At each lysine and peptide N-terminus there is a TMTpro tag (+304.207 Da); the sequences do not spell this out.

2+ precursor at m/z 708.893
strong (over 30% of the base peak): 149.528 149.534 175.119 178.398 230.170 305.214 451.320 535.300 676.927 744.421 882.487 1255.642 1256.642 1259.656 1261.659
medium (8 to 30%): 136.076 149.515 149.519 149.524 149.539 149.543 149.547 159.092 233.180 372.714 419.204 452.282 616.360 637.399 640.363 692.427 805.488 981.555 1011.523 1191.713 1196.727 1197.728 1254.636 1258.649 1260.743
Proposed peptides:
1. TYAIEVFNR (prob. 90%)
Modifications: only the fixed ones
Theoretical neutral mass: 1415.7734 Da
Share of listed intensity explained: 19%
Bonds covered: 5 of 8
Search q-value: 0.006
Taxon: Saccharomyces cerevisiae
Neutral mass: 1415.771 Da
Fragment assignments:
136.076	Imm-Y
175.119	y1
305.214	tag ion
419.204	y3-NH3
535.300	y4
640.363	b3
882.487	b5
981.555	b6
1011.523	y8

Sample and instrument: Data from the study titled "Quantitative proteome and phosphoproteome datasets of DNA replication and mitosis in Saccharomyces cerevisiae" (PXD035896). Sampled organism(s): Saccharomyces cerevisiae. Cells harvested by centrifugation, rinsed with 20% TCA, digested, TMT-labelled and multiplexed; proteome and phosphopeptide-enriched fractions analysed on Orbitrap Fusion Lumos and Orbitrap Eclipse. Sample details: strain: W303; material: cells; genotype: wild type; medium: YEPD (yeast extract, peptone, glucose); method: TMT isobaric labelling. The digestion used trypsin. Frag. method: HCD.